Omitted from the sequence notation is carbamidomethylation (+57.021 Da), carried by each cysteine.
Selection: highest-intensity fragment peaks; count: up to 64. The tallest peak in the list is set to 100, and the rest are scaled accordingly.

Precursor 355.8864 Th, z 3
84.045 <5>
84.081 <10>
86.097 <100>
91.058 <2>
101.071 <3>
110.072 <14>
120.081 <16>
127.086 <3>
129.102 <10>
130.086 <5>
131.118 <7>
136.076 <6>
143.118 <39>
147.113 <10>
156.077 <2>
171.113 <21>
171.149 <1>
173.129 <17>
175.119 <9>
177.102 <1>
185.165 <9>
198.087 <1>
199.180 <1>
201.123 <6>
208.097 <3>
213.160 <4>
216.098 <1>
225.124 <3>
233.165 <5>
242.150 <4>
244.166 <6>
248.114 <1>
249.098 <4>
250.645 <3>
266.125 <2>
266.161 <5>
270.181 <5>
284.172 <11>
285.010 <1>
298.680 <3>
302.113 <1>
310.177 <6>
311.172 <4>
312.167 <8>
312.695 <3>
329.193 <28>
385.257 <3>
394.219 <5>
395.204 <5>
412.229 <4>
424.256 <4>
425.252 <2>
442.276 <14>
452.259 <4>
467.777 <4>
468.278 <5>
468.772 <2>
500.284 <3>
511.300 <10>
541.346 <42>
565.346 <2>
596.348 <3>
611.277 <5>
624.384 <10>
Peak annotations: 86.097 immonium L/I | 110.072 immonium H | 284.172 y2 | 624.384 y5 | 84.081 immonium K-NH3 | 511.300 y4 | 129.102 y1-H2O | 147.113 y1 | 266.161 y2-H2O | 84.045 immonium Q-NH3 | 395.204 y3-NH3 | 394.219 y3-H2O | 130.086 y1-NH3 | 412.229 y3 | 242.150 b2 | 311.172 b3-H2O | 424.256 b4-H2O | 467.777 y8-H2O 2+ | 101.071 immonium Q | 225.124 b2-NH3 | 312.695 y5 2+
Top hit: LQSLLVQHK, probability 0.99
PTMs: none
Calculated mass: 1064.6342 Da
Bond coverage: 6 of 8
Neutral mass: 1064.637 Da
Stretches of unproven order: L1-Q2, S3-L4

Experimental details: The sample was obtained from Mus musculus. Sample conditions: strain: LLCsr; tumor type: lung cancer; extract: membrane-enriched fraction. enzyme=trypsin. The instrument was Q Exactive, and the fragmentation method was HCD.